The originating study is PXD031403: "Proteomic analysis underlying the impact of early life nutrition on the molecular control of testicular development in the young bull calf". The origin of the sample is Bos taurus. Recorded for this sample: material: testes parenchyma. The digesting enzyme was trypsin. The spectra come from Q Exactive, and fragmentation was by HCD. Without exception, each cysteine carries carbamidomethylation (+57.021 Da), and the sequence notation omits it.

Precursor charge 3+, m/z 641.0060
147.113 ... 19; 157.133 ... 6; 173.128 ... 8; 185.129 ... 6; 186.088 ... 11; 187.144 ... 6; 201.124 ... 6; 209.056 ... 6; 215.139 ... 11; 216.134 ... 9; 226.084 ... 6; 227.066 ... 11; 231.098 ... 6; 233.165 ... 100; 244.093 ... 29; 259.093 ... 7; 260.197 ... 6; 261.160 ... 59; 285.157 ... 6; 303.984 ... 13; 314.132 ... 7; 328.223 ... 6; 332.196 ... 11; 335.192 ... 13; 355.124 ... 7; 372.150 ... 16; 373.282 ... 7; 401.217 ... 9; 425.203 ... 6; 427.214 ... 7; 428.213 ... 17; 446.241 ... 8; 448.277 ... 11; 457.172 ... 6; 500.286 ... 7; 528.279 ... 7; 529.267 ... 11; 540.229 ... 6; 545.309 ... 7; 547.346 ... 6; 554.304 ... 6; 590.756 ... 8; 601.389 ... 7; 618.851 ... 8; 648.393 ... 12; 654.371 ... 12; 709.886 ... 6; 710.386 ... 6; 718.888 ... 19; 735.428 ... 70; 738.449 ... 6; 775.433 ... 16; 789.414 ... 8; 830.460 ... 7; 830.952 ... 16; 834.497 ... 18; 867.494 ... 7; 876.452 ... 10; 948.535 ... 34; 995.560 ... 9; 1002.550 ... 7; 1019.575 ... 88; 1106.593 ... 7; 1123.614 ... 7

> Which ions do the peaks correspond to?
mz,ion
147.113,y1 +K
260.197,y2 +L
373.282,y3 +L
187.144,y3^2
601.389,y5 +LD
738.449,y6 +H
867.494,y7 +E
995.560,y8 +Q
1123.614,y9 +Q
618.851,y10^2 +L
654.371,y11^2 +A
718.888,y12^2 +E
775.433,y13^2 +L
244.093,b2 +DQ
372.150,b3 +Q
1106.593,y9-NH3
709.886,y12-H2O^2
830.460,y14-H2O^2
830.952,y14-NH3^2
226.084,b2-H2O
227.066,b2-NH3
355.124,b3-NH3
710.386,y12-H2O^2 iso1

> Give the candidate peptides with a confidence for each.
DQQLEALQQEHLDLLK
Est. probability: 99%
Another precursor seems to contribute: FLANVSTVLTSK/2 at m/z 640.37, with b2 261.160, b3 332.196, y3 335.192, b4 446.241, y4 448.277, b5 545.309, y5 547.346, y6 648.393, y7 735.428, y8 834.497, y9 948.535, y10 1019.575